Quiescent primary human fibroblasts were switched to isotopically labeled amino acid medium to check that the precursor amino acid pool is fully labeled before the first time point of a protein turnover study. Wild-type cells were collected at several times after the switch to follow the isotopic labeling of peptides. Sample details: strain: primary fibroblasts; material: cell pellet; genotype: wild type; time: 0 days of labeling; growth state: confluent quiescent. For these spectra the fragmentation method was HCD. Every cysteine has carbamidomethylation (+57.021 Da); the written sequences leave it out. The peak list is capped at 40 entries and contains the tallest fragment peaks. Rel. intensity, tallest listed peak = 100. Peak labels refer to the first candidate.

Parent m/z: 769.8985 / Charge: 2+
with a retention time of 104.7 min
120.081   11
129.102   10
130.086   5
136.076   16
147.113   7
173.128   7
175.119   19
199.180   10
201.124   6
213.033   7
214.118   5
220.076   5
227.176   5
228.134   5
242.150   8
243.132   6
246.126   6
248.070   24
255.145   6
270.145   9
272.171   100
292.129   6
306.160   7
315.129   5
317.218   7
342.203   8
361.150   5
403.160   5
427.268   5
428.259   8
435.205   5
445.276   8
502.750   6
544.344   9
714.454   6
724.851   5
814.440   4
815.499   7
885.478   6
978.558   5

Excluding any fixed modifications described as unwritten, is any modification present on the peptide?
No.

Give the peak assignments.
  147.113 y1 +K
  317.218 y3 +GL
  445.276 y4 +Q
  544.344 y5 +V
  714.454 y7 +GI
  815.499 y8 +T
  978.558 y9 +Y
  248.070 b2 +SC
  361.150 b3 +L
  129.102 y1-18
  130.086 y1-17
  427.268 y4-18
  220.076 a2
  136.076 Y immonium

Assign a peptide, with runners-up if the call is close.
SCLEAYTGIVQGLK (confidence 99%)

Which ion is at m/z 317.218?
m/z: 317.218 | Ion: y3 | Description: the last 3 residues (GLK), charge 1+

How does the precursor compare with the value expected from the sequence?
The theoretical m/z is 769.8978, which gives an error of +0.9 ppm.

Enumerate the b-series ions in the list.
b2 and b3.